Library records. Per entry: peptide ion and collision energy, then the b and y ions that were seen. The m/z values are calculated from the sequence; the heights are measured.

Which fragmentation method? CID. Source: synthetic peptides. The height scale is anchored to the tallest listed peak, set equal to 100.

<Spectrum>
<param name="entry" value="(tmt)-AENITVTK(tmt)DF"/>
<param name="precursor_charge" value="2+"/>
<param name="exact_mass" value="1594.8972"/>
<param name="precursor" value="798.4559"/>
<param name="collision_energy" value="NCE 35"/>
<mzs>301.2073 430.2499 544.2928 638.3711 657.3769 658.4030 715.9164 739.4188 758.4246 838.4872 857.4930 939.5349 958.5406 1052.6189 1166.6619 1295.7045</mzs>
<intensities>5 12 19 7 17 23 100 21 11 9 11 26 5 8 14 7</intensities>
<ann>"b1" "b2" "b3" "y3" "b4" "b8^2" "b9^2" "y4" "b5" "y5" "b6" "y6" "b7" "y7" "y8" "y9"</ann>
</Spectrum>

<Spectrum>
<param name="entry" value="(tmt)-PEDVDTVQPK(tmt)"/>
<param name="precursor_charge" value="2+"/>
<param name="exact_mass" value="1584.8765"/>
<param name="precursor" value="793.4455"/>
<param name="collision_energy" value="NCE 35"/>
<mzs>376.2757 456.2656 473.3285 571.2925 601.3871 670.3609 700.4555 801.5032 886.4355 916.5301 985.5040 1015.5985 1113.5625 1130.6255</mzs>
<intensities>19 14 100 86 11 12 5 25 14 16 25 54 75 12</intensities>
<ann>"y1" "b2" "y2" "b3" "y3" "b4" "y4" "y5" "b6" "y6" "b7" "y7" "b8" "y8"</ann>
</Spectrum>

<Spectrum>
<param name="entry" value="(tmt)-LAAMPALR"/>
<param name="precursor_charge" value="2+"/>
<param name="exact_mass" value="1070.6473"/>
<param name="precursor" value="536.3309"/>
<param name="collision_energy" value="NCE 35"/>
<mzs>175.1190 228.6501 288.2030 329.6889 343.2543 359.2401 414.2914 456.2929 485.3285 587.3334 616.3690 658.3705 713.4218 729.4076 784.4589 897.5429</mzs>
<intensities>27 2 3 1 45 1 28 23 43 15 100 35 4 93 70 41</intensities>
<ann>"y1" "y4^2" "y2" "y6^2" "b1" "y3" "b2" "y4" "b3" "y5" "b4" "y6" "b5" "y7" "b6" "b7"</ann>
</Spectrum>

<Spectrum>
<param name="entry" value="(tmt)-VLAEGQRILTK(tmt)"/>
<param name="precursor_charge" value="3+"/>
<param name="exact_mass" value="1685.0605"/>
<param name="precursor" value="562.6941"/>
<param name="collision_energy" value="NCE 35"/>
<mzs>188.6415 329.2386 376.2757 430.3000 442.3227 477.3234 492.2954 494.3293 513.3598 522.8400 587.3613 590.4075 605.3795 622.8798 642.4024 655.9033 679.4219 699.4238 703.4915 827.4824</mzs>
<intensities>1 13 14 3 11 25 32 1 18 100 4 24 3 9 53 4 30 5 22 5</intensities>
<ann>"y1^2" "b1" "y1" "y5^2" "b2" "y2" "b7^2" "y6^2" "b3" "y7^2" "y8^2" "y3" "b9^2" "y9^2" "b4" "b10^2" "y10^2" "b5" "y4" "b6"</ann>
</Spectrum>

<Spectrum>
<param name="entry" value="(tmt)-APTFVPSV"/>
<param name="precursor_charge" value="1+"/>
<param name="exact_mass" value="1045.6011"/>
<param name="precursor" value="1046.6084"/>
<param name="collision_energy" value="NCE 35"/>
<mzs>301.2073 499.3078 646.3762 745.4446 746.4083 842.4974 929.5294</mzs>
<intensities>2 3 35 100 11 1 4</intensities>
<ann>"b1" "b3" "b4" "b5" "y7" "b6" "b7"</ann>
</Spectrum>

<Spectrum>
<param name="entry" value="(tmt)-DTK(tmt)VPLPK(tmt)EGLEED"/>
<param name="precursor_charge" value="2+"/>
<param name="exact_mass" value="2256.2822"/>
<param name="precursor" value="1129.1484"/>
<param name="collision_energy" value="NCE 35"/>
<mzs>345.1971 784.0129 803.5027 848.5342 877.0450 902.5712 906.5296 933.5870 957.0534 998.1083 999.6239 1048.5360 1062.6296 1112.7080 1145.5887 1258.6729 1355.7256 1454.7939 1913.0996</mzs>
<intensities>3 18 38 38 11 55 5 19 100 40 7 11 30 26 48 4 66 9 3</intensities>
<ann>"b1" "b8^2" "b3" "b9^2" "b10^2" "b4" "y12^2" "b11^2" "y13^2" "b12^2" "b5" "y7" "b13^2" "b6" "y8" "y9" "y10" "y11" "y13"</ann>
</Spectrum>

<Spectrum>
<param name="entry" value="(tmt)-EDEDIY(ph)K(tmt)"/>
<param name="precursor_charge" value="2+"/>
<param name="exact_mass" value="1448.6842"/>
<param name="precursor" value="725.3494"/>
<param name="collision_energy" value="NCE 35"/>
<mzs>359.2128 376.2757 474.2397 603.2823 619.3054 718.3093 732.3895 831.3934 847.4164 976.4590 1074.4230 1091.4860</mzs>
<intensities>18 26 100 36 25 67 69 22 35 27 15 22</intensities>
<ann>"b1" "y1" "b2" "b3" "y2" "b4" "y3" "b5" "y4" "y5" "b6" "y6"</ann>
</Spectrum>

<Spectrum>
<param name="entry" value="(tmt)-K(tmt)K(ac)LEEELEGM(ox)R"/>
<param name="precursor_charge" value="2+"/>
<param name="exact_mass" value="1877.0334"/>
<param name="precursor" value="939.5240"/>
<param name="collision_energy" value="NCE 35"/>
<mzs>379.1758 440.1975 508.2184 561.2608 564.8551 587.4281 621.3025 629.3764 646.3135 685.9184 750.3451 757.5336 778.9504 852.4681 870.6177 879.3876 999.6603 1008.4302 1121.5143 1128.7029 1257.7455 1291.6199 1370.8296 1499.8722 1556.8936 1703.9290</mzs>
<intensities>22 2 4 1 4 37 22 14 1 50 61 29 19 29 29 41 73 6 9 60 76 18 22 100 10 12</intensities>
<ann>"y3" "y7^2" "y4" "y9^2" "b5^2" "b1" "y5" "b6^2" "y10^2" "b7^2" "y6" "b2" "b9^2" "b10^2" "b3" "y7" "b4" "y8" "y9" "b5" "b6" "y10" "b7" "b8" "b9" "b10"</ann>
</Spectrum>

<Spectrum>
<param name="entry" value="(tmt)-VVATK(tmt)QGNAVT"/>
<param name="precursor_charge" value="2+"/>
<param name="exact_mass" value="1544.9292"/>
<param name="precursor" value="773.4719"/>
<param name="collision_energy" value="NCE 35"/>
<mzs>329.2386 428.3070 479.3285 499.3441 543.3578 571.8685 600.3918 628.8900 664.4086 713.9427 946.5519 957.6497 1047.5996 1085.7083 1118.6367 1217.7051</mzs>
<intensities>11 9 5 6 10 4 3 41 98 100 4 4 7 2 12 14</intensities>
<ann>"b1" "b2" "b5^2" "b3" "b6^2" "b7^2" "b4" "b8^2" "b9^2" "b10^2" "y7" "b5" "y8" "b6" "y9" "y10"</ann>
</Spectrum>

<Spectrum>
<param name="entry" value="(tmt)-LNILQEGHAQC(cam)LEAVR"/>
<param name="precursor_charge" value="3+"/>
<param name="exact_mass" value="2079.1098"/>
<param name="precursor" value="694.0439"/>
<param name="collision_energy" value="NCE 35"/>
<mzs>274.1874 343.2543 345.2245 457.2972 474.2671 570.3813 587.3511 635.3038 667.3749 683.4653 747.3818 755.8752 803.9323 811.5239 812.4172 868.4536 869.4387 875.4404 903.9721 940.5665 946.4775 953.5063 997.5880 1083.5364 1134.6469 1140.5579 1205.6840 1269.6005 1397.6591</mzs>
<intensities>3 4 19 13 12 71 15 7 30 32 61 4 9 31 12 27 36 76 19 53 100 22 60 10 3 13 2 7 2</intensities>
<ann>"y2" "b1" "y3" "b2" "y4" "b3" "y5" "y11^2" "b10^2" "b4" "y6" "y13^2" "b12^2" "b5" "y14^2" "b13^2" "y15^2" "y7" "b14^2" "b6" "y8" "b15^2" "b7" "y9" "b8" "y10" "b9" "y11" "y12"</ann>
</Spectrum>

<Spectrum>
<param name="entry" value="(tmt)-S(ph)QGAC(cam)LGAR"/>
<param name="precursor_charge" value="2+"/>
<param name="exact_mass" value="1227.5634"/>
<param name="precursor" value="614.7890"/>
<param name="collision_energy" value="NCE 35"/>
<mzs>175.1190 246.1561 288.6497 303.1775 397.1686 416.2616 525.2272 576.2922 582.2486 647.3293 653.2857 704.3508 813.3163 832.4094 926.4005 983.4219 1054.4590</mzs>
<intensities>3 3 1 9 25 12 4 100 13 9 16 20 9 37 12 7 10</intensities>
<ann>"y1" "y2" "y5^2" "y3" "b1" "y4" "b2" "y5" "b3" "y6" "b4" "y7" "b5" "y8" "b6" "b7" "b8"</ann>
</Spectrum>

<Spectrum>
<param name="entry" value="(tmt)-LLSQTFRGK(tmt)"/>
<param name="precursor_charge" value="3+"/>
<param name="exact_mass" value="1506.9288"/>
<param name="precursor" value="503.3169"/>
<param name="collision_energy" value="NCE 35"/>
<mzs>188.6415 295.2028 343.2543 368.7370 376.2757 419.2608 433.2972 456.3383 483.2901 526.8062 538.3267 543.3704 566.8375 583.3481 589.3983 671.4290 736.4667 772.4766 837.5144 919.5450 1052.6050</mzs>
<intensities>3 3 26 19 15 7 100 29 16 19 40 16 6 60 1 28 1 25 1 5 1</intensities>
<ann>"y1^2" "y3^2" "b1" "y4^2" "y1" "y5^2" "y2" "b2" "y6^2" "y7^2" "b7^2" "b3" "b8^2" "y8^2" "y3" "b4" "y4" "b5" "y5" "b6" "y7"</ann>
</Spectrum>

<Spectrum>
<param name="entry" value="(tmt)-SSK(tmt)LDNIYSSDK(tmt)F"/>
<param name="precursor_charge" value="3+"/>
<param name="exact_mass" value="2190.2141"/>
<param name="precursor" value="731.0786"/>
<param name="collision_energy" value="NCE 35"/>
<mzs>317.2022 381.2497 437.7917 495.3052 523.3442 544.7949 552.3267 608.8687 638.3711 690.4004 715.8719 733.9164 761.4922 777.4324 812.4351 834.9459 874.5762 938.0168 975.4985 989.6031 1088.5825 1103.6461 1202.6255 1216.7301 1317.6525</mzs>
<intensities>2 4 4 100 47 1 53 31 5 36 3 1 1 3 28 74 2 7 29 4 4 2 32 1 2</intensities>
<ann>"b1" "b3^2" "b4^2" "b5^2" "y2" "y7^2" "b6^2" "b7^2" "y3" "b8^2" "y10^2" "b9^2" "b3" "b10^2" "y5" "b11^2" "b4" "y12^2" "y6" "b5" "y7" "b6" "y8" "b7" "y9"</ann>
</Spectrum>

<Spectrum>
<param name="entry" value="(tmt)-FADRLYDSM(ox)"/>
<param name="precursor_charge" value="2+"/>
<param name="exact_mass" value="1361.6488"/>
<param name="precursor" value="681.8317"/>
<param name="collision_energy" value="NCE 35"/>
<mzs>498.2792 555.7927 563.3027 599.3087 800.3607</mzs>
<intensities>3 100 17 10 10</intensities>
<ann>"b6^2" "b7^2" "b3" "b8^2" "y6"</ann>
</Spectrum>